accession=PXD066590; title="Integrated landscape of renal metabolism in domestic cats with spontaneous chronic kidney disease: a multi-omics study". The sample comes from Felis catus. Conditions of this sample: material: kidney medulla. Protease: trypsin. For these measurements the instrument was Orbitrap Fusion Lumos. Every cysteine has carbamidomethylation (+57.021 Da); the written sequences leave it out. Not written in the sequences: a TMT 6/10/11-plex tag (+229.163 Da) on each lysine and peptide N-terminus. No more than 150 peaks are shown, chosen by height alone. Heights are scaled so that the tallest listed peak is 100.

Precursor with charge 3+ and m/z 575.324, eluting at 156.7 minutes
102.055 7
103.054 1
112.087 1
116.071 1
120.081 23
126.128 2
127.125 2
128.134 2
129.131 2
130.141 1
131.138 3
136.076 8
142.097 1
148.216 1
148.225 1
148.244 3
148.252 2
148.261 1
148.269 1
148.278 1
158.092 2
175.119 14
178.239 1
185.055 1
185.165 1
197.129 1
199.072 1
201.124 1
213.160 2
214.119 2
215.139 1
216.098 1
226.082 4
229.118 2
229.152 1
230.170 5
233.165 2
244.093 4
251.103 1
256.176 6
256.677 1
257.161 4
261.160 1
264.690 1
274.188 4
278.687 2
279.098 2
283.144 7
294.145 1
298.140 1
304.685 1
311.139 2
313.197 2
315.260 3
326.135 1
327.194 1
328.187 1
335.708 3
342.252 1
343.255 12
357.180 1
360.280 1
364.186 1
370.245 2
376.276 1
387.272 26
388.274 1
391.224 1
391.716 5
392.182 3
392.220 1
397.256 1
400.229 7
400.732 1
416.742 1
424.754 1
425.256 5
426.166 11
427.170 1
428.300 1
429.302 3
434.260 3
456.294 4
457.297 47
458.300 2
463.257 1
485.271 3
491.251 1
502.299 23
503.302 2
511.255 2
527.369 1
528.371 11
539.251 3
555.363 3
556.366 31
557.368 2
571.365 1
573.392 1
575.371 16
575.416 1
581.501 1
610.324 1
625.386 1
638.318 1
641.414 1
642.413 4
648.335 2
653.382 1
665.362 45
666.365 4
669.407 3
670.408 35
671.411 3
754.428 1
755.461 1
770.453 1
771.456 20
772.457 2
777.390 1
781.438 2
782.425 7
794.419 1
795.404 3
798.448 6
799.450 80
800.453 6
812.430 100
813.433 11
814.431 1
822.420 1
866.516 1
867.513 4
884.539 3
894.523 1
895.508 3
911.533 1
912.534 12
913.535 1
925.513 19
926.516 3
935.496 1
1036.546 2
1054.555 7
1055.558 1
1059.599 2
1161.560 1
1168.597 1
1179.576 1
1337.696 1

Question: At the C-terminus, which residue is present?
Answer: R, that is, arginine.

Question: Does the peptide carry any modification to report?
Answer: No, there is none to report.

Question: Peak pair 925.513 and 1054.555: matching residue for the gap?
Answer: The observed gap, 129.042, agrees with the residue mass of glutamate (E), 129.043.

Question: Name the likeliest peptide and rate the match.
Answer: INVNEIFYDLVR
Confidence: very strong

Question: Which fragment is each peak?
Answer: 175.119: y_1; 274.188: y_2; 387.272: y_3; 502.299: y_4; 665.362: y_5; 812.430: y_6; 925.513: y_7; 463.257: y_7^2+; 1054.555: y_8; 1168.597: y_9; 343.255: b_1; 457.297: b_2; 556.366: b_3; 670.408: b_4; 799.450: b_5; 912.534: b_6; 1059.599: b_7; 1337.696: b_9; 158.092: y_1-NH3; 256.176: y_2-H2O; 257.161: y_2-NH3; 370.245: y_3-NH3; 485.271: y_4-NH3; 648.335: y_5-NH3; 794.419: y_6-H2O; 795.404: y_6-NH3; 1036.546: y_8-H2O; 653.382: b_4-NH3; 781.438: b_5-H2O; 782.425: b_5-NH3; 894.523: b_6-H2O; 895.508: b_6-NH3; 315.260: a_1; 429.302: a_2; 528.371: a_3; 642.413: a_4; 771.456: a_5; 884.539: a_6; 185.165: LV-CO internal; 201.124: DL-CO internal; 213.160: LV internal; 214.119: NV internal; 216.098: NE-CO internal; 226.082: NE-H2O internal; 229.118: DL internal; 233.165: IF-CO internal; 244.093: NE internal; 251.103: YD-CO internal; 261.160: IF internal; 279.098: YD internal; 283.144: FY-CO internal; 311.139: FY internal; 328.187: DLV internal; 392.182: YDL internal; 426.166: FYD internal; 491.251: YDLV internal; 539.251: IFYD internal; 102.055: Imm-E; 112.087: Imm-R-NH3; 120.081: Imm-F; 136.076: Imm-Y; 230.170: cleaved tag; 126.128: tag reporter; 127.125: tag reporter; 128.134: tag reporter; 129.131: tag reporter; 130.141: tag reporter; 131.138: tag reporter; 388.274: y_3 iso1; 427.170: FYD internal iso1; 458.300: b_2 iso1; 503.302: y_4 iso1; 557.368: b_3 iso1; 666.365: y_5 iso1; 671.411: b_4 iso1; 772.457: a_5 iso1; 800.453: b_5 iso1; 813.433: y_6 iso1; 814.431: y_6 iso2; 913.535: b_6 iso1; 926.516: y_7 iso1; 1055.558: y_8 iso1

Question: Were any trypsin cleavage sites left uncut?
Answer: Count: 0.

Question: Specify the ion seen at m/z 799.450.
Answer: m/z: 799.450 | Ion: b_5 | Description: the first 5 residues (INVNE), charge 1+